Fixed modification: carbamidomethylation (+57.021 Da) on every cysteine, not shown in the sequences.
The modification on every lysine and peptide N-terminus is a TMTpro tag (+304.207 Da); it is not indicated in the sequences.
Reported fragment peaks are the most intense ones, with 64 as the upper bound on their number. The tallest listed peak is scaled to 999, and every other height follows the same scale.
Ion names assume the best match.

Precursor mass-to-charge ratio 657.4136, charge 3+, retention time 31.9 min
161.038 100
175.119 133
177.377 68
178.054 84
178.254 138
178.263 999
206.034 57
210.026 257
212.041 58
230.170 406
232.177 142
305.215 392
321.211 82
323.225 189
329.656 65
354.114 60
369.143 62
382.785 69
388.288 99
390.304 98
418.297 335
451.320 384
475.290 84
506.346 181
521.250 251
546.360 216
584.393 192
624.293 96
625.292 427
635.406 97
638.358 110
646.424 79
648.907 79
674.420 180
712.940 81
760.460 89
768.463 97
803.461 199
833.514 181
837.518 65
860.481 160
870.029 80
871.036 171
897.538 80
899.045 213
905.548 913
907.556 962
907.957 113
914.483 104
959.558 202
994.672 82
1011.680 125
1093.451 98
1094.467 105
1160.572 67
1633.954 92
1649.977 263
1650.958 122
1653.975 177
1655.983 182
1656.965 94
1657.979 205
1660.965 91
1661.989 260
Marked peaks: y_1 451.320 | y_3 1011.680 | y_3++ 506.346 | y_5++ 584.393 | y_6++ 648.907 | y_7++ 712.940 | b_1 418.297 | b_2 546.360 | b_3 674.420 | b_4 803.461 | b_5 860.481 | b_6 959.558 | b_8++ 760.460 | y_8-NH3++ 768.463 | a_1 390.304 | a_3 646.424 | intact tag 305.215
Proposed sequence: LQQEGVQKK 0.99
Elemental formula: C69[13C]21H155N17[15N]6O24
Theoretical neutral mass: 1969.2142 Da
Precursor mass error: +2.4 ppm
Share of listed intensity explained: 26%
Bonds covered: 7 of 8
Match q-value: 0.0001
Neutral mass: 1969.219 Da
Stretches of unproven order: Q7-K8

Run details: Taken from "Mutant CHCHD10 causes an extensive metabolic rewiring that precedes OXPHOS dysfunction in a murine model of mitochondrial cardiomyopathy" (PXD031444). Taxon: Mus musculus. Protease for the digest: trypsin. Mass spectrometer Orbitrap Fusion Lumos, fragmentation HCD.